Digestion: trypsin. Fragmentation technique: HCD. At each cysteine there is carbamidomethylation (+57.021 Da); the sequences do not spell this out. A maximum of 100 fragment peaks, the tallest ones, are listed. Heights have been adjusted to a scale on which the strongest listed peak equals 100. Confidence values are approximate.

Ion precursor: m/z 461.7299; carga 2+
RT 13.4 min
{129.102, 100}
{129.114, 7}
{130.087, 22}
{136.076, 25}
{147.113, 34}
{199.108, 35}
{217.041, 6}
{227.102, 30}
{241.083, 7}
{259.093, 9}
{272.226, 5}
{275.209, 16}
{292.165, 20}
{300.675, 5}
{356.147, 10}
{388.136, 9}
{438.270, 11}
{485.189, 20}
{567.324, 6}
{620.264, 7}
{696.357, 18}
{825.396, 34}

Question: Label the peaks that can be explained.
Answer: 147.113 y1, 275.209 y2, 438.270 y3, 567.324 y4, 696.357 y5, 825.396 y6, 227.102 b2, 356.147 b3, 485.189 b4, 129.102 y1-H2O, 130.087 y1-NH3, 199.108 a2, 241.083 int EE-H2O, 259.093 int EE, 292.165 int YK, 388.136 int EEE, 136.076 Imm-Y

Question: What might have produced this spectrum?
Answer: PEEEYKK
Confidence in the match: 99%

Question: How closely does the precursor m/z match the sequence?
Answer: Computed m/z 461.7295, giving +1.0 ppm error.

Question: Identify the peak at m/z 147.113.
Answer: The peak at m/z 147.113 is y1: the last residue (K), charge 1+.